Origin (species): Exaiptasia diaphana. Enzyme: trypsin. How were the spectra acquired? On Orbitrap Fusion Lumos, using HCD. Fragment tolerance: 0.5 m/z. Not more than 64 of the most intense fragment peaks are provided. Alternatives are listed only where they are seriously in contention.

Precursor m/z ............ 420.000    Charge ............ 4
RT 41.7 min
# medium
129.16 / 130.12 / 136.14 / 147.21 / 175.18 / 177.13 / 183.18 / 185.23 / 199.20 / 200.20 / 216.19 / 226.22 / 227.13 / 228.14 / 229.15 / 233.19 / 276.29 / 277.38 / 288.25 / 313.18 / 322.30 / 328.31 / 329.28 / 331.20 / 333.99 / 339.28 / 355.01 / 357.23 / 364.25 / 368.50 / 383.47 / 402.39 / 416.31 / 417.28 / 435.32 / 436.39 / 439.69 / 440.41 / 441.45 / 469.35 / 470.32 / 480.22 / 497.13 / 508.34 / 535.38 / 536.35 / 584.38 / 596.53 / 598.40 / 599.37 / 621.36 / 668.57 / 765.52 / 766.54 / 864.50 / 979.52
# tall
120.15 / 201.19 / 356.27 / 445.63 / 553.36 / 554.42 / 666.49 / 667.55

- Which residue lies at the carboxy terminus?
  Arginine (R)

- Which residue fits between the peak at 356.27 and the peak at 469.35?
  A difference of 113.08 is observed; it matches leucine or isoleucine (L/I), residue mass 113.08.

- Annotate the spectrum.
  y1 175.18 | y2 288.25 | y3 416.31 | y4 553.36 | y4++ 277.38 | y5 666.49 | y5++ 333.99 | y6 765.52 | y6++ 383.47 | y8++ 497.13 | b3++ 129.16 | b4 356.27 | b5 469.35 | b6 584.38 | y4-H2O 535.38 | b2-NH3 183.18 | b4-NH3 339.28 | a4 328.31 | b4 M+1 357.23 | y6 M+1 766.54

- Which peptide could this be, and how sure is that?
  KAGVIDTNLVLHQLR [99%]

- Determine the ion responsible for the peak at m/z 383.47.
  The peak at m/z 383.47 is assigned to y6++, which represents the last 6 residues (VLHQLR), charge 2+.

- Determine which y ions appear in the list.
  y1, y2, y3, y4, y5, y6 and y8.